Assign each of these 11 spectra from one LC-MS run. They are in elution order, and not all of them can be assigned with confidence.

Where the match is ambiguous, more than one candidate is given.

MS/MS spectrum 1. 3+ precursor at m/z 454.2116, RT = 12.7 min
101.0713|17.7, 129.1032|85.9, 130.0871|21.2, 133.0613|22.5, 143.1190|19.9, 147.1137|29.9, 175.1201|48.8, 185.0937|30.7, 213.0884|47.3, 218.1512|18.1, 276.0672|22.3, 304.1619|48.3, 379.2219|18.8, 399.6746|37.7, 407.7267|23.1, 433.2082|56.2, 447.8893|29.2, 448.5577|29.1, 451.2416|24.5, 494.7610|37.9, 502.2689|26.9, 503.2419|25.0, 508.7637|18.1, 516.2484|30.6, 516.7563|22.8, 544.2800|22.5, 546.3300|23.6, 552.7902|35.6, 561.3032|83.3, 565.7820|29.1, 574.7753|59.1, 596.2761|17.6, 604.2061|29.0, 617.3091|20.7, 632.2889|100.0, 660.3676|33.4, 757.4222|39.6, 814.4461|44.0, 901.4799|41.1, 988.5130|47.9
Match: PDC[+57.0215]SSGPVKEER
Assignment confidence: 99%
Modifications: carbamidomethylation on C3
Share of listed intensity explained: 59%
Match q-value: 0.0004
Peak identities: {"175.1201": "y1", "185.0937": "a2", "213.0884": "b2", "276.0672": "internal DC[+57.0215]", "304.1619": "y2", "407.7267": "y7^2", "433.2082": "y3", "451.2416": "y8^2", "494.7610": "y9^2", "544.2800": "y4-17", "561.3032": "y4", "574.7753": "y10^2", "604.2061": "b6", "632.2889": "y11^2", "660.3676": "y5", "757.4222": "y6", "814.4461": "y7", "901.4799": "y8", "988.5130": "y9"}

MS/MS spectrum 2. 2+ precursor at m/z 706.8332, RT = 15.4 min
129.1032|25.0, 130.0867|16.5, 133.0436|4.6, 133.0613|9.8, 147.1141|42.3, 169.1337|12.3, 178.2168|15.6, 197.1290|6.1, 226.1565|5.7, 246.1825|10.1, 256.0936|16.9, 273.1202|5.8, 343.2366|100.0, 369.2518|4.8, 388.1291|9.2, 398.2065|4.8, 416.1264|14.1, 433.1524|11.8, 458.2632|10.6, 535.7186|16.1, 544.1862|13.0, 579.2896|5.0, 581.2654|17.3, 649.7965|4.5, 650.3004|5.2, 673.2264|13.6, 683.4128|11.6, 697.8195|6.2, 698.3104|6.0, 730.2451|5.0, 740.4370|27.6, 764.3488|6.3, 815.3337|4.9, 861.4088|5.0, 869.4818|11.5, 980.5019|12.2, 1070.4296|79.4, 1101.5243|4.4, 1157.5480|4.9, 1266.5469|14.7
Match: [+26.0157]-GGDC[+57.0215]QEGPKDPVK
Assignment confidence: 85%
Modifications: an acetaldehyde adduct on the N-terminus and carbamidomethylation on C4
Share of listed intensity explained: 83%
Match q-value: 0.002
Peak identities: {"129.1032": "y1-18", "130.0867": "y1-17", "133.0436": "imm C(cam)", "147.1141": "y1", "169.1337": "internal PV-28", "197.1290": "internal PV", "226.1565": "internal PK", "246.1825": "y2", "256.0936": "b3", "343.2366": "y3", "388.1291": "a4", "398.2065": "internal GPKD", "416.1264": "b4", "458.2632": "y4", "535.7186": "b10^2", "544.1862": "b5", "579.2896": "y10^2", "673.2264": "b6", "683.4128": "y6", "697.8195": "precursor-18^2", "698.3104": "precursor-17^2", "730.2451": "b7", "740.4370": "y7", "869.4818": "y8", "980.5019": "y9-17", "1070.4296": "b10", "1266.5469": "b12"}

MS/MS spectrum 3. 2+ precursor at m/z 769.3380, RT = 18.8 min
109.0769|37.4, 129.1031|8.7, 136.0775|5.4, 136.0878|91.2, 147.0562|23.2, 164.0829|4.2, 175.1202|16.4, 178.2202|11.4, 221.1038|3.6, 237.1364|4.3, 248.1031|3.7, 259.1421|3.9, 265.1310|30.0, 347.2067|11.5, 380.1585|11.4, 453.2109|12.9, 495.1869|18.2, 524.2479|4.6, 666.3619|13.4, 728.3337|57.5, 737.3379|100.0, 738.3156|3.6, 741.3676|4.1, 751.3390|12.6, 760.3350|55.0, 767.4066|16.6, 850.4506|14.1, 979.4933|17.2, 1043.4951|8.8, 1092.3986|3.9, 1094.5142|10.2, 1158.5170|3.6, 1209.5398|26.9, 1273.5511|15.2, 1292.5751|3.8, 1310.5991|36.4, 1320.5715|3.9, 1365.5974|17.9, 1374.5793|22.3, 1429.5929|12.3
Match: [+26.0157]-HTDDEM[+15.9949]TGYVATR
Assignment confidence: 80%
Peak identities: {"136.0775": "imm Y", "136.0878": "a1", "164.0829": "b1", "175.1202": "y1", "237.1364": "a2", "259.1421": "y2-17", "265.1310": "b2", "347.2067": "y3", "380.1585": "b3", "495.1869": "b4", "666.3619": "y6", "737.3379": "precursor-64^2", "760.3350": "precursor-18^2", "767.4066": "y7", "850.4506": "y8-64", "979.4933": "y9-64", "1043.4951": "y9", "1092.3986": "b9", "1094.5142": "y10-64", "1158.5170": "y10", "1209.5398": "y11-64", "1273.5511": "y11", "1310.5991": "y12-64"}

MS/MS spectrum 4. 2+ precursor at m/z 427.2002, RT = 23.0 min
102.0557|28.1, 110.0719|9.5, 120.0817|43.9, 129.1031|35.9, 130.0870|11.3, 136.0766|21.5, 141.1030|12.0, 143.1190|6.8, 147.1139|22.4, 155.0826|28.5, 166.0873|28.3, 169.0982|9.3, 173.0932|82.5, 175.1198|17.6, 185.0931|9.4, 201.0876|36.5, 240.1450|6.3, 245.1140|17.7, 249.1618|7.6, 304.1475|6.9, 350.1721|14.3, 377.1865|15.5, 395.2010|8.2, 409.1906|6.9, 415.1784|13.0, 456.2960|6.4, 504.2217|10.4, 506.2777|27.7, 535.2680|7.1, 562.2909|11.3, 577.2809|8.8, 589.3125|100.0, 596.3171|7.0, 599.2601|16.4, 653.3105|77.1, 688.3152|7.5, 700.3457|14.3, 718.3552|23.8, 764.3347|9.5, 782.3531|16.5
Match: AEM[+15.9949]RPSF
Assignment confidence: 99%
Modifications: oxidation on M3
Share of listed intensity explained: 63%
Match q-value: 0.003
Peak identities: {"102.0557": "imm E", "120.0817": "imm F", "166.0873": "y1", "173.0932": "a2", "185.0931": "internal PS", "201.0876": "b2", "304.1475": "internal M[+15.9949]R", "350.1721": "y3", "395.2010": "precursor-64^2", "504.2217": "b4", "506.2777": "y4", "589.3125": "y5-64", "653.3105": "y5", "688.3152": "b6", "718.3552": "y6-64", "764.3347": "y6-18", "782.3531": "y6"}

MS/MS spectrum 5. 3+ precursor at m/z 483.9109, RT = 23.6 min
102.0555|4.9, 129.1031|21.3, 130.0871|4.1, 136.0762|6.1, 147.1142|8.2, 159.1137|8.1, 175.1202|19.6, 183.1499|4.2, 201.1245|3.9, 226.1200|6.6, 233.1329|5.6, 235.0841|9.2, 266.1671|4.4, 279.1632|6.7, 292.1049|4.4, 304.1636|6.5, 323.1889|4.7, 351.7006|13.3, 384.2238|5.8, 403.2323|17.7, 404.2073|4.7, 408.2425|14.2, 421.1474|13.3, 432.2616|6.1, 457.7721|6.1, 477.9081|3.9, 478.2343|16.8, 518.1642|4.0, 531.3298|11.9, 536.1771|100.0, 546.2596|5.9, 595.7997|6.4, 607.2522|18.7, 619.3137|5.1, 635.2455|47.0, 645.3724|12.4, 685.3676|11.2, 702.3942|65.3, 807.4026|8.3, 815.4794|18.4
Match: HD[-18.0106]GEDVLGNKVER
Assignment confidence: 80%
Peak identities: {"102.0555": "imm E", "175.1202": "y1", "235.0841": "b2", "266.1671": "y4^2", "292.1049": "b3", "304.1636": "y2", "323.1889": "y5^2", "351.7006": "y6^2", "384.2238": "internal VLGN", "403.2323": "y3", "408.2425": "y7^2", "421.1474": "b4", "477.9081": "precursor-18^3", "478.2343": "precursor-17^3", "518.1642": "b5-18", "531.3298": "y4", "536.1771": "b5", "607.2522": "a6", "635.2455": "b6", "645.3724": "y5", "685.3676": "y6-17", "702.3942": "y6", "815.4794": "y7"}

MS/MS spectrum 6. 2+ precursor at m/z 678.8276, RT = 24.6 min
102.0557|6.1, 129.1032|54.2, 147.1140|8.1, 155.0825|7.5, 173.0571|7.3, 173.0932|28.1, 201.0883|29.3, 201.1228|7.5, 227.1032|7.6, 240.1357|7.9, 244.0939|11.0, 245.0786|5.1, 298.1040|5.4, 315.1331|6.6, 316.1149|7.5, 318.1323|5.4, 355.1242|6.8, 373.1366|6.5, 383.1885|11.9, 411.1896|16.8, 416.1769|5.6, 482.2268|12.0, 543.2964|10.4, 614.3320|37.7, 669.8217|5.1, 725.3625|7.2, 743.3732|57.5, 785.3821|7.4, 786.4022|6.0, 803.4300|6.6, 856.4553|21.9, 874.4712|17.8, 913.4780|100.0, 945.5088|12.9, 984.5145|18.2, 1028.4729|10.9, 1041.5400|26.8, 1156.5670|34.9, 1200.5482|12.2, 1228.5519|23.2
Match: AEDGAGLEAREE[-18.0106]K
Assignment confidence: 75%
Also possible: AEDGAGLEARE[-18.0106]EK (prob. 10%)
The doubt is over which residue is modified.
Peak identities (top candidate): {"102.0557": "imm E", "129.1032": "y1-18", "147.1140": "y1", "173.0571": "internal DG", "173.0932": "a2", "201.0883": "b2", "240.1357": "y2-18", "244.0939": "internal DGA", "245.0786": "internal ED", "298.1040": "b3-18", "316.1149": "b3", "355.1242": "b4-18", "373.1366": "b4", "543.2964": "y4", "614.3320": "y5", "669.8217": "precursor-18^2", "725.3625": "y6-18", "743.3732": "y6", "856.4553": "y7", "913.4780": "y8", "984.5145": "y9", "1041.5400": "y10", "1156.5670": "y11"}

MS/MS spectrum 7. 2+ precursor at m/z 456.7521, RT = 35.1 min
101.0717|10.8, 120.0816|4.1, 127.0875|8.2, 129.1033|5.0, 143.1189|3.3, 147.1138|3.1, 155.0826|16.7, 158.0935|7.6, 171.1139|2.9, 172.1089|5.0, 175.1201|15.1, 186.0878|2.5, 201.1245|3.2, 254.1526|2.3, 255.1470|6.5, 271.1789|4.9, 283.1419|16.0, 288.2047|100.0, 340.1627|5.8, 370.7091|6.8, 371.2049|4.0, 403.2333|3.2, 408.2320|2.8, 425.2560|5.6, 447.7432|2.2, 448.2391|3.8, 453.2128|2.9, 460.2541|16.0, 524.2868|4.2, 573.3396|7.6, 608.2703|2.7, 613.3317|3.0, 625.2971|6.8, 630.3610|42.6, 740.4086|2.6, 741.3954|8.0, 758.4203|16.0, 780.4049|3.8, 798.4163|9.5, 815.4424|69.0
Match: PGQGLGDLR
Assignment confidence: 99%
Modifications: none
Share of listed intensity explained: 91%
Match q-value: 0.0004
Peak identities: {"101.0717": "imm Q", "127.0875": "a2", "143.1189": "internal GL-28", "155.0826": "b2", "158.0935": "y1-17", "171.1139": "internal GL", "175.1201": "y1", "186.0878": "internal GQ", "255.1470": "a3", "271.1789": "y2-17", "283.1419": "b3", "288.2047": "y2", "340.1627": "b4", "370.7091": "y7-18^2", "371.2049": "y7-17^2", "403.2333": "y3", "447.7432": "precursor-18^2", "448.2391": "precursor-17^2", "460.2541": "y4", "573.3396": "y5", "608.2703": "b7-17", "613.3317": "y6-17", "625.2971": "b7", "630.3610": "y6", "740.4086": "y7-18", "741.3954": "y7-17", "758.4203": "y7", "798.4163": "y8-17", "815.4424": "y8"}

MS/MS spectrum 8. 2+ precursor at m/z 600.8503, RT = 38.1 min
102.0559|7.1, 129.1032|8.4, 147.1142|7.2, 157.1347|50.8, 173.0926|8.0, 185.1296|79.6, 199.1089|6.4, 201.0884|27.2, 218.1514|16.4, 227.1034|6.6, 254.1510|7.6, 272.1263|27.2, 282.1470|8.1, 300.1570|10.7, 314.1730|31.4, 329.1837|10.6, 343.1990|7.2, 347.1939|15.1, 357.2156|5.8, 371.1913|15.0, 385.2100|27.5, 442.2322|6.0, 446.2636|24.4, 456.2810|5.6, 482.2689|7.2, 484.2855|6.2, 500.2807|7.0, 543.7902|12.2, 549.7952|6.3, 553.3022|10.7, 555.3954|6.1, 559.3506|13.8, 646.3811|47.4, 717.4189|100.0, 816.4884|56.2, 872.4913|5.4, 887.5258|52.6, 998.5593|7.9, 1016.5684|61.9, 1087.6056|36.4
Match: IAEAVASIVEAK
Assignment confidence: 99%
Modifications: none
Share of listed intensity explained: 88%
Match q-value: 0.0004
Peak identities: {"102.0559": "imm E", "129.1032": "y1-18", "147.1142": "y1", "157.1347": "a2", "173.0926": "internal AE-28", "185.1296": "b2", "201.0884": "internal AE", "218.1514": "y2", "272.1263": "internal AEA", "282.1470": "internal EAV-18", "300.1570": "internal EAV", "314.1730": "b3", "329.1837": "y3-18", "347.1939": "y3", "357.2156": "a4", "371.1913": "internal AEAV", "385.2100": "b4", "446.2636": "y4", "559.3506": "y5", "646.3811": "y6", "717.4189": "y7", "816.4884": "y8", "887.5258": "y9", "998.5593": "y10-18", "1016.5684": "y10", "1087.6056": "y11"}

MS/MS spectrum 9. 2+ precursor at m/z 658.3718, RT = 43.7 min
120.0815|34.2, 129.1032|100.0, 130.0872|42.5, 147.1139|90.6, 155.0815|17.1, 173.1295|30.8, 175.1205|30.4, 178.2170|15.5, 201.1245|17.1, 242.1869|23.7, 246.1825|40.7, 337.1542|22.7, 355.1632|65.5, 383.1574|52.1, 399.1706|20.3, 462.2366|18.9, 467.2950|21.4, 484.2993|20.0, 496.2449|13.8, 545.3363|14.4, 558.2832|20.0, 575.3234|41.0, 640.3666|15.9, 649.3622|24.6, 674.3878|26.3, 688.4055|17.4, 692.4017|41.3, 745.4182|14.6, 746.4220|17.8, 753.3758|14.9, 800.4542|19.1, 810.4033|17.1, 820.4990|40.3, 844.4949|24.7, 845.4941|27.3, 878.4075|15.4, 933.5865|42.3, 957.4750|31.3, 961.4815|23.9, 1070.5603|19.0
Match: ED[-18.0106]GVLKEGFLVK
Assignment confidence: 60%
Also possible: E[-18.0106]DGVLKEGFLVK (prob. 30%)
The doubt is over which residue is modified.
Peak identities (top candidate): {"120.0815": "imm F", "129.1032": "y1-18", "130.0872": "y1-17", "147.1139": "y1", "242.1869": "internal LK", "246.1825": "y2", "355.1632": "a4", "383.1574": "b4", "462.2366": "internal KEGF", "467.2950": "y8^2", "496.2449": "b5", "545.3363": "y10^2", "649.3622": "precursor-18^2", "674.3878": "y6-18", "692.4017": "y6", "753.3758": "b7", "810.4033": "b8", "820.4990": "y7", "933.5865": "y8", "957.4750": "b9", "1070.5603": "b10"}

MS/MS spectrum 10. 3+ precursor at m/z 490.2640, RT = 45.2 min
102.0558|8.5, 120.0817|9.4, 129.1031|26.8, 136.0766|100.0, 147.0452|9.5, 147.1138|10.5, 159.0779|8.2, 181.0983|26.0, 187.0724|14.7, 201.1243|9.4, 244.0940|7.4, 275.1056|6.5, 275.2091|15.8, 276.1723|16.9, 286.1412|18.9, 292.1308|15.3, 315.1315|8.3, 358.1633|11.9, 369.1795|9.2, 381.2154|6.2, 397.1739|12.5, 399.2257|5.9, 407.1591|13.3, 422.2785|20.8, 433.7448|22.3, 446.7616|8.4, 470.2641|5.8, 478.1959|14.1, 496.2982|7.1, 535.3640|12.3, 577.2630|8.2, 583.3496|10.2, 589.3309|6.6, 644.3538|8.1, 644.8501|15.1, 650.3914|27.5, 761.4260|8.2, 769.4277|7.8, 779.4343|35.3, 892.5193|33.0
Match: YQDAVLEDIFKK
Assignment confidence: 99%
Modifications: none
Share of listed intensity explained: 82%
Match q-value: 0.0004
Peak identities: {"102.0558": "imm E", "120.0817": "imm F", "129.1031": "y1-18", "136.0766": "imm Y", "147.1138": "y1", "159.0779": "internal DA-28", "187.0724": "internal DA", "244.0940": "internal QD", "275.1056": "b2-17", "275.2091": "y2", "276.1723": "internal FK", "286.1412": "internal DAV", "292.1308": "b2", "315.1315": "internal QDA", "358.1633": "internal LED", "381.2154": "y6-18^2", "399.2257": "internal DAVL", "407.1591": "b3", "422.2785": "y3", "446.7616": "y7^2", "478.1959": "b4", "496.2982": "y8^2", "535.3640": "y4", "577.2630": "b5", "589.3309": "y10^2", "644.3538": "y11-18^2", "644.8501": "y11-17^2", "650.3914": "y5", "761.4260": "y6-18", "779.4343": "y6", "892.5193": "y7"}

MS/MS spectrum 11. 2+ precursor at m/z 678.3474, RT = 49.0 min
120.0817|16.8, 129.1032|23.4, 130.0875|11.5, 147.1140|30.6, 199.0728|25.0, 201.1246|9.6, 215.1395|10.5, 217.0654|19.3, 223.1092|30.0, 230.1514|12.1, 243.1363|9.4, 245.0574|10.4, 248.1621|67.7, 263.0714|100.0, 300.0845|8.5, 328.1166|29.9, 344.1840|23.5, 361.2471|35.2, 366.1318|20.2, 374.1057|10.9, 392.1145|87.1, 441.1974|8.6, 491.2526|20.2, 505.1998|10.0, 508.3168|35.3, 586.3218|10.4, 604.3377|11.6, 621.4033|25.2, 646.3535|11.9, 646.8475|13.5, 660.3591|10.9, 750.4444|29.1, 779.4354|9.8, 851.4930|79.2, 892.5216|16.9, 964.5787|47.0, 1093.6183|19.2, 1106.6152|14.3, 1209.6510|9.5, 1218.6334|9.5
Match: M[+15.9949]DELTELFITK
Assignment confidence: 99%
Modifications: oxidation on M1
Share of listed intensity explained: 82%
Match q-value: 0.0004
Peak identities: {"120.0817": "imm F", "129.1032": "y1-18", "130.0875": "y1-17", "147.1140": "y1", "199.0728": "b2-64", "215.1395": "internal LT", "230.1514": "y2-18", "243.1363": "internal EL", "245.0574": "b2-18", "248.1621": "y2", "263.0714": "b2", "328.1166": "b3-64", "344.1840": "internal ELT", "361.2471": "y3", "374.1057": "b3-18", "392.1145": "b3", "441.1974": "b4-64", "491.2526": "internal TELF", "505.1998": "b4", "508.3168": "y4", "621.4033": "y5", "646.3535": "precursor-64^2", "646.8475": "precursor-64^2 iso1", "750.4444": "y6", "851.4930": "y7", "964.5787": "y8", "1093.6183": "y9"}

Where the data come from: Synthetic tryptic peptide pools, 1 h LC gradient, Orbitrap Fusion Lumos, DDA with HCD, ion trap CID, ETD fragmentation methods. Fragmentation was carried out by HCD. Sample: chemically synthesised peptides.